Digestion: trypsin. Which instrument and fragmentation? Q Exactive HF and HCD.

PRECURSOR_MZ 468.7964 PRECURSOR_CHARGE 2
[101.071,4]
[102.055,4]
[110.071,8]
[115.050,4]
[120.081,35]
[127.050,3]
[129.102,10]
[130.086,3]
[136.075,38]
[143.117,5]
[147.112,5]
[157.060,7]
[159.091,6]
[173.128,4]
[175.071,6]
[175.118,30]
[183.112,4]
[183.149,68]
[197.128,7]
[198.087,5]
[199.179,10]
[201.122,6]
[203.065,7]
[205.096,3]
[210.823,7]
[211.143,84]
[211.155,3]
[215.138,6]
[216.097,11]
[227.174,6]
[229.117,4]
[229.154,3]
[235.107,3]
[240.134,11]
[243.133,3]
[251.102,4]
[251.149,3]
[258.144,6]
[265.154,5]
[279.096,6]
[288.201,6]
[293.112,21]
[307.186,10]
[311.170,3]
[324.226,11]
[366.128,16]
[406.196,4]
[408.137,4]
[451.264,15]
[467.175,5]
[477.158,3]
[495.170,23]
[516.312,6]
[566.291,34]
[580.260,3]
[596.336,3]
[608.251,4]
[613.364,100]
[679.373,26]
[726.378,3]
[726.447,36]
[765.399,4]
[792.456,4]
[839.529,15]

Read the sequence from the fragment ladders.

The 2+ precursor ion, m/z 468.7964, has neutral mass 935.578 Da.

Reading the y ions from the C-terminus, with water plus a proton (19.018) as the start:
y1 175.118: +156.100 = R
y? 516.312: +341.194 = a gap (residues unknown)
y? 613.364: +97.052 = P
y? 726.447: +113.083 = L/I
y? 839.529: +113.082 = L/I
Last y -> MH+ (whole peptide): 97.06 = P

The b ions, taken from the N-terminus, build up from a proton (1.007):
b2 211.143: +210.136 = maybe L/I + P; order not shown
b3 324.226: +113.083 = L/I

So far the sequence reads PLLP[341.194 Da]R, with masses in place of the unread parts. I and L are not distinguished.

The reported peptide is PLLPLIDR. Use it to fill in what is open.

LID accounts for the 341.194 gap (calc. 341.195).
Whole peptide: calculated 935.580 Da, measured 935.578.

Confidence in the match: very high, 98%
What each peak is:
| m/z | ion |
|---|---|
| 175.12 | y1 |
| 516.31 | y4 |
| 613.36 | y5 |
| 307.19 | y5++ |
| 726.45 | y6 |
| 839.53 | y7 |
| 211.14 | b2 |
| 324.23 | b3 |
| 596.34 | y5-NH3 |
| 183.15 | a2 |
| 199.18 | int LL-CO |
| 201.12 | int ID-CO |
| 227.17 | int LL |
| 229.12 | int ID |